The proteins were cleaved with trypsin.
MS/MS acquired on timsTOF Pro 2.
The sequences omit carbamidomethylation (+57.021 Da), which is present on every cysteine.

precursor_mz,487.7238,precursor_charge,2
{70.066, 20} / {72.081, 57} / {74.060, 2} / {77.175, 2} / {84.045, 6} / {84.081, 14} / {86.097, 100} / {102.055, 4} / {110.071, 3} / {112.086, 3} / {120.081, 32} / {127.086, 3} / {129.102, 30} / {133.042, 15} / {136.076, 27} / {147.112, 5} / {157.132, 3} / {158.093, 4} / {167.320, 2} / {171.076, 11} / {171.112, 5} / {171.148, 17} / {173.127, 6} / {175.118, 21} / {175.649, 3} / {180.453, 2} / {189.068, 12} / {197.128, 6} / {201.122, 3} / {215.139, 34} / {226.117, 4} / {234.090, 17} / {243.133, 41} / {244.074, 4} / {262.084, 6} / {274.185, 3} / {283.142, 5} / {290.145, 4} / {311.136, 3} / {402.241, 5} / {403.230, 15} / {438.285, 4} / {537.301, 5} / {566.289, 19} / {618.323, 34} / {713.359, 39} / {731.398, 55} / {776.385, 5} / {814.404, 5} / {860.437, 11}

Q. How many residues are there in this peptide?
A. Residue count: 7.

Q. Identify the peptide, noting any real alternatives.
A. CTFYLDR
Confidence: very strong
Other possibilities: none

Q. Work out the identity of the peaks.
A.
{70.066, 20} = ? / {72.081, 57} = ? / {74.060, 2} = imm(T) / {77.175, 2} = ? / {84.045, 6} = ? / {84.081, 14} = ? / {86.097, 100} = imm(L/I) / {102.055, 4} = ? / {110.071, 3} = ? / {112.086, 3} = imm(R-17) / {120.081, 32} = imm(F) / {127.086, 3} = ? / {129.102, 30} = ? / {133.042, 15} = a1 / {136.076, 27} = imm(Y) / {147.112, 5} = ? / {157.132, 3} = ? / {158.093, 4} = y1-17 / {167.320, 2} = ? / {171.076, 11} = ? / {171.112, 5} = ? / {171.148, 17} = ? / {173.127, 6} = ? / {175.118, 21} = y1 / {175.649, 3} = ? / {180.453, 2} = ? / {189.068, 12} = ? / {197.128, 6} = ? / {201.122, 3} = ? / {215.139, 34} = ? / {226.117, 4} = ? / {234.090, 17} = a2 / {243.133, 41} = ? / {244.074, 4} = b2-18 / {262.084, 6} = b2 / {274.185, 3} = ? / {283.142, 5} = FY-28 internal / {290.145, 4} = y2 / {311.136, 3} = FY internal / {402.241, 5} = ? / {403.230, 15} = y3 / {438.285, 4} = ? / {537.301, 5} = ? / {566.289, 19} = y4 / {618.323, 34} = ? / {713.359, 39} = y5 / {731.398, 55} = ? / {776.385, 5} = ? / {814.404, 5} = y6 / {860.437, 11} = ?

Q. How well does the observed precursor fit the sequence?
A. The error is +0.3 ppm, given a calculated m/z of 487.7237.